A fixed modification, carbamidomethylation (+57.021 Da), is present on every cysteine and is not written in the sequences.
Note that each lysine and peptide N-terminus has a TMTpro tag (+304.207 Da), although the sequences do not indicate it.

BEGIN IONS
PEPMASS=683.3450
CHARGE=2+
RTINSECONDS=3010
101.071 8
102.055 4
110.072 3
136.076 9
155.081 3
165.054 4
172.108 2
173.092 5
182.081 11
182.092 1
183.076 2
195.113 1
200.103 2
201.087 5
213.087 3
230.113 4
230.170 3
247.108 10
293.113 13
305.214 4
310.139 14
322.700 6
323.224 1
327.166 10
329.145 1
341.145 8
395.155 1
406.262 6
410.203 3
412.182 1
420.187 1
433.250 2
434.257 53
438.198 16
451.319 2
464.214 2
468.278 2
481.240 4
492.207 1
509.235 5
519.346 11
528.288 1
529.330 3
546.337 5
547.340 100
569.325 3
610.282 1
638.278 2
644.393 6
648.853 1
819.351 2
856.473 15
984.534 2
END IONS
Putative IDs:
1. ELPPDQAEY (prob. 99%)
Modified residues: only the fixed ones | Monoisotopic mass: 1364.6785 Da | Error: -2.2 ppm | Backbone bonds with an ion: 6 of 8 | Observed mass: 1364.675 Da | Peptide ends: one end was not made by the enzyme | Stretches of unproven order: P4-D5, A7-E8
Peak assignments: 547.340 is b_2 | 434.257 is b_1 | 438.198 is internal-PPDQ | 856.473 is b_5 | 310.139 is internal-PPD | 293.113 is y_2-H2O | 519.346 is a_2 | 182.081 is y_1 | 136.076 is Y immonium | 101.071 is Q immonium | 341.145 is internal-PDQ | 406.262 is a_1 | 644.393 is b_3 | 173.092 is internal-AE-CO | 201.087 is internal-AE | 509.235 is internal-PPDQA | 102.055 is E immonium | 305.214 is cleaved tag | 213.087 is internal-PD | 529.330 is b_2-H2O | 638.278 is internal-PPDQAE | 819.351 is y_7 | 200.103 is internal-QA | 172.108 is internal-QA-CO | 183.076 is internal-AE-H2O | 984.534 is b_6 | 412.182 is internal-PDQA | 492.207 is y_4-H2O | 329.145 is internal-QAE | 195.113 is internal-PP

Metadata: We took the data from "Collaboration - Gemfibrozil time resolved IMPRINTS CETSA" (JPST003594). The specimen is from Homo sapiens. PC3 cells treated with gemfibrozil or DMSO, heat-challenged at several temperatures, soluble proteins digested, TMT16 labelled and pooled per temperature, fractionated offline, analysed on a Q Exactive. Recorded for this sample: strain: PC3; fraction: 18. Digested with trypsin. The peptide ions were fragmented by HCD; the mass spectrometer was Q Exactive.